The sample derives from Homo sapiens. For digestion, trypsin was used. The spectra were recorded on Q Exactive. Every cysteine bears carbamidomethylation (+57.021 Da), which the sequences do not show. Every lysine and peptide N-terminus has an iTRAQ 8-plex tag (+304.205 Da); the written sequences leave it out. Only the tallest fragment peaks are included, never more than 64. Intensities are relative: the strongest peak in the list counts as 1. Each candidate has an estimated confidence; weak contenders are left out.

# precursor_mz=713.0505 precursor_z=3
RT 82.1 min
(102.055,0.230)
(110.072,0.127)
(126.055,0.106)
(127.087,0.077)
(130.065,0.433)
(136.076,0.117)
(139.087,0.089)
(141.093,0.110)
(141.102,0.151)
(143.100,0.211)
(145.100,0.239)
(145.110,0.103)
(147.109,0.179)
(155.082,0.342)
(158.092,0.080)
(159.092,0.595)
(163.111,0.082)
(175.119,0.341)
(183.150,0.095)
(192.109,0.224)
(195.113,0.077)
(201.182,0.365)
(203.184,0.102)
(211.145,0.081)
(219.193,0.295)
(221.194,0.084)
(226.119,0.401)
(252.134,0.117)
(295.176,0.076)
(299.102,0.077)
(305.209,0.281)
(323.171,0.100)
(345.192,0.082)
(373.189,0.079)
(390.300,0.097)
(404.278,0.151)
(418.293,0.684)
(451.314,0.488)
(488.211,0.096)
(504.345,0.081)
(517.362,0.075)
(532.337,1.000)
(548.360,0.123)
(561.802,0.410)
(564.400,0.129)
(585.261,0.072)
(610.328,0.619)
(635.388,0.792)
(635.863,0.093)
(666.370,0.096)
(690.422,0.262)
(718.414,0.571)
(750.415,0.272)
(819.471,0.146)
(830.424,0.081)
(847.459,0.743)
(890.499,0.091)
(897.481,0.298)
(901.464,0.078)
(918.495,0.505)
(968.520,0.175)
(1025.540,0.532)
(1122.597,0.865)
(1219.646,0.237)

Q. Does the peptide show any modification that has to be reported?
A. Nope.

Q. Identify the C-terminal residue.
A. The residue is arginine (R).

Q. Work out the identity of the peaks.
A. [(532.337, "b2"), (1122.597, "y10"), (635.388, "y5"), (847.459, "b4"), (418.293, "b1"), (610.328, "y11 2+"), (159.092, "imm W"), (718.414, "b3"), (1025.540, "y9"), (918.495, "b5"), (561.802, "y10 2+"), (226.119, "int PGA"), (155.082, "int PG"), (175.119, "y1"), (897.481, "y7"), (750.415, "y6"), (690.422, "a3"), (1219.646, "y11"), (102.055, "imm E"), (968.520, "y8"), (819.471, "a4"), (548.360, "y4"), (252.134, "int PPG"), (323.171, "int APPG"), (390.300, "a1"), (488.211, "int PGAFD"), (890.499, "a5"), (504.345, "a2"), (158.092, "y1-NH3"), (373.189, "int PGAF"), (901.464, "b5-NH3"), (127.087, "int PG-CO"), (195.113, "int PP")]

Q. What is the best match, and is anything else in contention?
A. LNWEAPPGAFDSFLLR
ID confidence: confident, 99%

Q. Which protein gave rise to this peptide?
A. Putative tenascin-XA (TNXA, Q16473), residues 161 to 176 (not unique: other genes encoding it, 1).

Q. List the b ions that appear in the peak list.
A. b1, b2, b3, b4 and b5.

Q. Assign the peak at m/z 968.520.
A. Ion y8 is the peak at m/z 968.520: the last 8 residues (AFDSFLLR), charge 1+.